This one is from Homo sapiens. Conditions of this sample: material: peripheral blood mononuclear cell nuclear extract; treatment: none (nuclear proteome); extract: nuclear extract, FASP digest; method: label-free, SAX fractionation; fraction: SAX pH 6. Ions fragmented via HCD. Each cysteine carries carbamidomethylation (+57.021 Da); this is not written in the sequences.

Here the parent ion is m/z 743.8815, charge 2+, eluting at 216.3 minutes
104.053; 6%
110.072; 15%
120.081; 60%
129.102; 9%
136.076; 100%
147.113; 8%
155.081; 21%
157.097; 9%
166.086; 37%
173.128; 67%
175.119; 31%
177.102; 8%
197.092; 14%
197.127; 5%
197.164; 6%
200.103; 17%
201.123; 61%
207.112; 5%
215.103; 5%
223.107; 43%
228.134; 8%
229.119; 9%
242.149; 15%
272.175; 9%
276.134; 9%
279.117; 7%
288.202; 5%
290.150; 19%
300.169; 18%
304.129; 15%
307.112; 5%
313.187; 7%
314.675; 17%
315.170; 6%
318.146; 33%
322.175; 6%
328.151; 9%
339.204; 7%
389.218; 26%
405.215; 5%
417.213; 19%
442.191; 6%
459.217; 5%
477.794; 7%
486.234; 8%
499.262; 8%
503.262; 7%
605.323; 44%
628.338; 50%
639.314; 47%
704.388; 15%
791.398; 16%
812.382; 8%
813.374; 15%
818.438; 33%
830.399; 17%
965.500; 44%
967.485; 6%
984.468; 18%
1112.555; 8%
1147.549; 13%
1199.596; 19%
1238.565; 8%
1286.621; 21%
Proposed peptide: SLSSFFNVSTLER (99%)
Modified residues: none
Molecular formula: C66H103N17O22
Calculated mass: 1485.7464 Da
Error: +1.4 ppm
Bonds covered: 8 of 12
Protein: Dedicator of cytokinesis protein 8 (DOCK8, Q8NF50)
Location: 407-419
Species: Homo sapiens
Observed mass: 1485.748 Da
Residues whose order the peaks leave open: S1-L2, S9-E12
Identified fragments: 120.081 [F immonium], 173.128 [a2], 175.119 [y1], 201.123 [b2], 605.323 [y5], 704.388 [y6], 818.438 [y7], 965.500 [y8], 1112.555 [y9], 1199.596 [y10], 1286.621 [y11]